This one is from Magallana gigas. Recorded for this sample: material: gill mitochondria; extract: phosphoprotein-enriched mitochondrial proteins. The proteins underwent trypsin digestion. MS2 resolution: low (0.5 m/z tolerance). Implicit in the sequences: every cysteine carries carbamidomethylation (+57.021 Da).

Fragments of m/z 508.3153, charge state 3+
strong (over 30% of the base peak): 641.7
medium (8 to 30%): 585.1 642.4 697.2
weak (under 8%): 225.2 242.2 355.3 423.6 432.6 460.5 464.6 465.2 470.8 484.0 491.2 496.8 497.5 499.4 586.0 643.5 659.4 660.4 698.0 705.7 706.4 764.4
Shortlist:
1. LQLSDLLIKPVQR - probable
Mass error: -0.1 ppm | Matched intensity: 70% | Observed mass: 1521.924 Da | Residues whose order the peaks leave open: S4-D5, L6-K9, P10-R13
Peak assignments:
225.2  b2-NH3
242.2  b2
484.0  y8++
499.4  y4
585.1  y10++
641.7  y11++
705.7  y12++